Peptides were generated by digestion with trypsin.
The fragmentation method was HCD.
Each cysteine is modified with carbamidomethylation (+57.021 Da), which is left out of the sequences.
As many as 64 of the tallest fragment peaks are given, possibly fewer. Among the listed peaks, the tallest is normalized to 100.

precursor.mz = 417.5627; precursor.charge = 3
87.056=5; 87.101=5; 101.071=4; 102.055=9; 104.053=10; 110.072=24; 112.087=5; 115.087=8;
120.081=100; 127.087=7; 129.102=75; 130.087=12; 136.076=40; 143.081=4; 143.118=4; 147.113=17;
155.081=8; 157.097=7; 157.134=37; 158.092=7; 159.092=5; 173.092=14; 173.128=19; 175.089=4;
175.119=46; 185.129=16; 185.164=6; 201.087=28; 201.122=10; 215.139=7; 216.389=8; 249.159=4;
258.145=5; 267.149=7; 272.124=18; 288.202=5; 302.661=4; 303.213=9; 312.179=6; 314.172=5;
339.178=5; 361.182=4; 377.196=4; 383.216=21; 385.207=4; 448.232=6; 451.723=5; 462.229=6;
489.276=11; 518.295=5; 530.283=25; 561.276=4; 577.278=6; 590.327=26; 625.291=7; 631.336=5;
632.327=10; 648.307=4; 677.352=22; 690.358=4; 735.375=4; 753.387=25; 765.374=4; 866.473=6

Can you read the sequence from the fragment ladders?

The 3+ precursor at m/z 417.5627 corresponds to a neutral mass of 1249.666 Da.

y ladder as read from the C-terminus, with water plus a proton (19.018) as the base:
y1 147.113: +128.095 = K
y2 303.213: +156.100 = R
y(n) 489.276: +186.063 = a gap that fits W, or A + D, or E + G (order open)
y(n) 590.327: +101.051 = T
y(n) 753.387: +163.060 = Y
y(n) 866.473: +113.086 = L/I
Mass difference, last y ion to MH+: 384.20 = an unresolved gap

The b-ion series, read from the N-terminus, with a start of 1.007 (one proton):
b2 185.129: +184.122 = a gap that fits A + L/I (order open)
b3 314.172: +129.043 = E
b4 385.207: +71.035 = A

From these steps alone: [gap 184.122]EALYT[gap 186.063]RK. Mass does not tell L from I, so L stands for either.

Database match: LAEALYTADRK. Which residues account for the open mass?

184.122 Da is LA, whose residues add up to 184.121.
186.063 Da is AD, whose residues add up to 186.064.
Its calculated mass is 1249.667 Da, and the precursor gives 1249.666.

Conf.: 99%
Annotated peaks:
147.113: y1
303.213: y2
489.276: y4
590.327: y5
753.387: y6
377.196: y6^2
866.473: y7
185.129: b2
314.172: b3
385.207: b4
129.102: y1-18
130.087: y1-17
735.375: y6-18
157.134: a2
272.124: internal AEA
102.055: imm(E)
112.087: imm(R-17)
136.076: imm(Y)